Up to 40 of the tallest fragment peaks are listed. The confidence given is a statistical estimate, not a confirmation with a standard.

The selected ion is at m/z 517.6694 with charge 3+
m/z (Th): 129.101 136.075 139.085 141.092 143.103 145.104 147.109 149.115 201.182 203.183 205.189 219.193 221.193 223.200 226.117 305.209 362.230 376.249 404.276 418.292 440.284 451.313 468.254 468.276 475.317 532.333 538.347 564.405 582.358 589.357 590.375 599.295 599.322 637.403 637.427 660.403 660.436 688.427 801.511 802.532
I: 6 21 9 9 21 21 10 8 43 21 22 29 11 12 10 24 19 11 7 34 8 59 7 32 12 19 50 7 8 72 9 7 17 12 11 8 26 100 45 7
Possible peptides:
* [iTRAQ8plex]-GLGGVILVSK[iTRAQ8plex] - 99%
Modifications: an iTRAQ 8-plex tag on the N-terminus and an iTRAQ 8-plex tag on K10; Elemental formula: C57[13C]14H127N17[15N]2O18; Calculated mass: 1550.0017 Da; Intensity explained: 48%; Backbone bonds with an ion: 9 of 9; Observed mass: 1549.986 Da; Stretches of unproven order: none
Peak assignments: 305.209 is cleaved tag, 362.230 is b1, 451.313 is y1, 475.317 is b2, 532.333 is b3, 538.347 is y2, 589.357 is b4, 637.427 is y3, 688.427 is b5, 801.511 is b6

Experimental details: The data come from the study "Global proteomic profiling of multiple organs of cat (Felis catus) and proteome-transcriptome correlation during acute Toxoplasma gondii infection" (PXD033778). The sample comes from Felis catus. Sample details: time: 7 days post-infection. For digestion, trypsin was used. Note that the instrument was TripleTOF 5600.